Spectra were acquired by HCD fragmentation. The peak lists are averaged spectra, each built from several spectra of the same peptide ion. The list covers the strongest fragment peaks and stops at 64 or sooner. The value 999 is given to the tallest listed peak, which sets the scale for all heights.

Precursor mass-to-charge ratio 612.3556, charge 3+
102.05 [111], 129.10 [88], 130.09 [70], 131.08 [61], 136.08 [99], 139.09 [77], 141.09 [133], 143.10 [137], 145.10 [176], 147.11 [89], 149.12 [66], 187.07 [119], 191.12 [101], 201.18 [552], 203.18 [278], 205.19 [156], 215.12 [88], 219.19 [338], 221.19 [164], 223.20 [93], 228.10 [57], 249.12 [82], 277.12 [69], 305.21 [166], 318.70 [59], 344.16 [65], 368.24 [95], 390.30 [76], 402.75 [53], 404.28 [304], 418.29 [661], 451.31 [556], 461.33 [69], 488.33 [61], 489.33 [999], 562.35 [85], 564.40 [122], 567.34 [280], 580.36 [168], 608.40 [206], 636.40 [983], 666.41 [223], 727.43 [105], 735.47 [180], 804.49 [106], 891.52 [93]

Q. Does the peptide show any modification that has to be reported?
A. Yes, as follows: an iTRAQ 8-plex tag on the N-terminus and an iTRAQ 8-plex tag on K12.

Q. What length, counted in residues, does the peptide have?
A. Number of residues: 12.

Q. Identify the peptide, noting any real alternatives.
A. (itraq8)-LAFVSSAGAFEK(itraq8) (prob. 0.99)

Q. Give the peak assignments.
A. 102.05 [immonium E], 249.12 [int(FE-CO)], 277.12 [int(FE)], 305.21 [tag ion], 390.30 [a1], 418.29 [b1], 451.31 [y1], 461.33 [a2], 489.33 [b2], 562.35 [y2-H2O], 580.36 [y2], 608.40 [a3], 636.40 [b3], 727.43 [y3], 735.47 [b4], 804.49 [b5-H2O], 891.52 [b6-H2O]